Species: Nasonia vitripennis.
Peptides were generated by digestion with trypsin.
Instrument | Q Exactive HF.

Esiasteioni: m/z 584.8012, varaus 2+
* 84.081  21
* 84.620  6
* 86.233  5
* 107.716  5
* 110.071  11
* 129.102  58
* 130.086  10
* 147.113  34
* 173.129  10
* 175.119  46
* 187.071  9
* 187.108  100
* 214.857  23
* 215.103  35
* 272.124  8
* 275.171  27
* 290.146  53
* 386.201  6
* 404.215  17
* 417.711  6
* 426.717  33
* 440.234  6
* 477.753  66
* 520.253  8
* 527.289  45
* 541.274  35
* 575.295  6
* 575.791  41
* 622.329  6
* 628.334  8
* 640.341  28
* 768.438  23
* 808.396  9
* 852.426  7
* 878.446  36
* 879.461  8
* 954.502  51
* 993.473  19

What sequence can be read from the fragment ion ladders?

Neutral mass 1167.588 Da (precursor m/z 584.8012, 2+).

y series, C-terminal residue first, counted from water plus a proton (19.018):
y1 147.113: +128.095 = K
y ion 275.171: +128.058 = a mass that would fit Q, or A + G
y ion 404.215: +129.044 = E
y ion 541.274: +137.059 = H
y ion 640.341: +99.067 = V
y ion 768.438: +128.097 = K
y ion 954.502: +186.064 = a mass that would fit W, or A + D, or E + G
The whole peptide (MH+) lies 214.09 above the last y ion, matching a mass that would fit D + V

b ladder, starting at 1.007 for a proton, read from the N-terminus:
b2 215.103: +214.096 = a mass that would fit D + V
b3 272.124: +57.021 = G
b ion 628.334: +356.210 = a stretch of undetermined residues

The complement of y 768.438 lies 129.04 from b 272.124: E

These singly charged ions give only part of the sequence: [214.096 Da]GEKVHE[128.058 Da]K.

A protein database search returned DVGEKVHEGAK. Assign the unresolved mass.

- DV: calculated 214.095, observed 214.096
- GA: calculated 128.059, observed 128.058
The peptide's calculated mass is 1167.588 Da.

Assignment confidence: 0.99
Marked peaks:
187.11	a2
477.75	y9++
129.10	y1-H2O
954.50	y9
527.29	y10++
575.79	parent-H2O++
215.10	b2
541.27	y5
147.11	y1
640.34	y6
275.17	y3
768.44	y7
84.08	immonium K-NH3
404.22	y4
110.07	immonium H
130.09	y1-NH3
187.07	int(GE)
879.46	y8-H2O
272.12	b3
628.33	b6
440.23	y8-H2O++
386.20	y4-H2O
622.33	y6-H2O